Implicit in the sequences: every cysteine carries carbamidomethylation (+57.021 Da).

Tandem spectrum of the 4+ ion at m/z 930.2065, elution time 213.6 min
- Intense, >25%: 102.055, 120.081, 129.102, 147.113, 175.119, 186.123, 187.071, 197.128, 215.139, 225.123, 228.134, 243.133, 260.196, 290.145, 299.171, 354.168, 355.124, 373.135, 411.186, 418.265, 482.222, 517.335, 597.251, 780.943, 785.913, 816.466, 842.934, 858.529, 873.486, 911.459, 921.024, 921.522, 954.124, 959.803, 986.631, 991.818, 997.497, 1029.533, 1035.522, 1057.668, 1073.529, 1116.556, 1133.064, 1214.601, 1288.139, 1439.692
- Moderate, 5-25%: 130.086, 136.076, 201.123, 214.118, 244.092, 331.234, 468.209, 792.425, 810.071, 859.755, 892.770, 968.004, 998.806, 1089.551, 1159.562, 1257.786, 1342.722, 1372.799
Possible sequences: {"ELEGADILSNTFYSNELHNPLQTVTRPTASEDR": "very likely, 90%"}
Mods: none; Chemical formula: C159H249N45O58; Monoisotopic mass: 3716.7918 Da; Precursor mass error: +1.4 ppm; Explained intensity: 51%; Bond coverage: 15 of 32; Source protein: Sperm-associated microtubule inner protein 4 (SPMIP4, Q8N865); Position in protein: 13-45; Precursor neutral mass: 3716.797 Da; Order not fixed by the main ion series: E1-L2, E3-A5, D6-I7, S9-N10, N15-E16, P20-E31
Annotation: 175.119 [y1+], 290.145 [y2+], 785.913 [y14++], 842.934 [y15++], 911.459 [y16++], 968.004 [y17++], 1089.551 [y19++], 1133.064 [y20++], 1214.601 [y21++], 810.071 [y21+++], 1288.139 [y22++], 892.770 [y23+++], 959.803 [y25+++], 997.497 [y26+++], 1073.529 [y28+++], 243.133 [b2+], 225.123 [b2-H2O+], 354.168 [b3-H2O+], 411.186 [b4-H2O+], 482.222 [b5-H2O+], 597.251 [b6-H2O+], 102.055 [a1+], 215.139 [a2+], 187.071 [internal-EG], 201.123 [internal-LS], 244.092 [internal-NE], 373.135 [internal-EGAD], 120.081 [Imm-F], 136.076 [Imm-Y]
Probable second peptide in the scan: INASTDSLAKDLIVSALK, charge 2, m/z 930.03; its peaks: 147.113 [y1+], 228.134 [b2+], 260.196 [y2+], 299.171 [b3+], 331.234 [y3+], 418.265 [y4+], 517.335 [y5+], 858.529 [y8+], 986.631 [y9+], 1057.668 [y10+], 1116.556 [b11+], 1342.722 [b13+], 1372.799 [y13+]

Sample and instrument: The analysed material came from Homo sapiens. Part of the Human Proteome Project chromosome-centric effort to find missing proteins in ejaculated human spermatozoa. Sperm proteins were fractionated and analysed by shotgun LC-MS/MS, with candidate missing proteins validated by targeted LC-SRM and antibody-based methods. Sample conditions: material: ejaculated spermatozoa. The protease here was trypsin. Fragmentation mode: HCD.